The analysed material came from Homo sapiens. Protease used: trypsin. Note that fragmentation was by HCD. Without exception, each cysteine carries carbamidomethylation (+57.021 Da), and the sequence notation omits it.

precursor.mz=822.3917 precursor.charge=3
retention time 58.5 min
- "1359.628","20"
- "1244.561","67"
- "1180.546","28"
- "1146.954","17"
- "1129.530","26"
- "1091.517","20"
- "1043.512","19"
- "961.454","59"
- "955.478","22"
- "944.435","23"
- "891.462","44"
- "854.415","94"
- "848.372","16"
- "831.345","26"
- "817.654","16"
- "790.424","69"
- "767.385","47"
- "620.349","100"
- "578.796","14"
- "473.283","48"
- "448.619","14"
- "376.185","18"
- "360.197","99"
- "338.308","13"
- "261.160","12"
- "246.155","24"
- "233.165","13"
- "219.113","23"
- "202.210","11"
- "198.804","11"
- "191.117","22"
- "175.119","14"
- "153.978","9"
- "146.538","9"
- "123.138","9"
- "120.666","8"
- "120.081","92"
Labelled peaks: 175.119 (y1), 246.155 (y2), 360.197 (y3), 473.283 (y4), 620.349 (y5), 767.385 (y6), 854.415 (y7), 955.478 (y8), 1129.530 (y10), 1244.561 (y11), 219.113 (b2), 848.372 (b8), 961.454 (b9), 790.424 (y7-CH4SO), 891.462 (y8-CH4SO), 831.345 (b8-NH3), 944.435 (b9-NH3), 191.117 (a2), 233.165 (int. LF-CO), 261.160 (int. LF), 376.185 (int. FLD), 120.081 (F immonium)
Candidate sequences:
  AFGQNSGWLFLDSSTSM(+15.99)FINAR, probability 99%
PTMs: oxidation on M17
Monoisotopic mass: 2464.1481 Da
Share of listed intensity explained: 82%
Bonds covered: 13 of 21
Species: Homo sapiens
Stretches of unproven order: A1-F2, G3-W8, F10-L11